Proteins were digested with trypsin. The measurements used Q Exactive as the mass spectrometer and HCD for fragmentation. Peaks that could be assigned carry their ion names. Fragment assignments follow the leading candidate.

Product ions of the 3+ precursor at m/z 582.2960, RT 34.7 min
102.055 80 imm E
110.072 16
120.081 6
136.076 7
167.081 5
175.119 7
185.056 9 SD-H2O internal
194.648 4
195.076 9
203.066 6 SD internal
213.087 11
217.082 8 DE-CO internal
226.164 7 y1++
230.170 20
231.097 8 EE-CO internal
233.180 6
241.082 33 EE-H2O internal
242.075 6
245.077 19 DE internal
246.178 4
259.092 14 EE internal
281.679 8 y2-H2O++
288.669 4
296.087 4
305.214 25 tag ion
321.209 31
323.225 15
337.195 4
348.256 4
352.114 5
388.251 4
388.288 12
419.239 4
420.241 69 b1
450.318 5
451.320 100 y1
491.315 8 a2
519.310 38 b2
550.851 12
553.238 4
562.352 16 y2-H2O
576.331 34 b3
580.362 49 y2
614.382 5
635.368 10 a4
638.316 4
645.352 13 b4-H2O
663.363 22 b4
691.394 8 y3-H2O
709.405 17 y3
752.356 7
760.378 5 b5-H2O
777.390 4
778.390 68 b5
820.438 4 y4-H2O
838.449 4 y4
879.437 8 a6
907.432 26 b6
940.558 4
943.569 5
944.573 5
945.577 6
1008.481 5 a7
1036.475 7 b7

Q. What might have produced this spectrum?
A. [TMTpro]-DVGSDEEEEK[TMTpro] (very strong, 99%)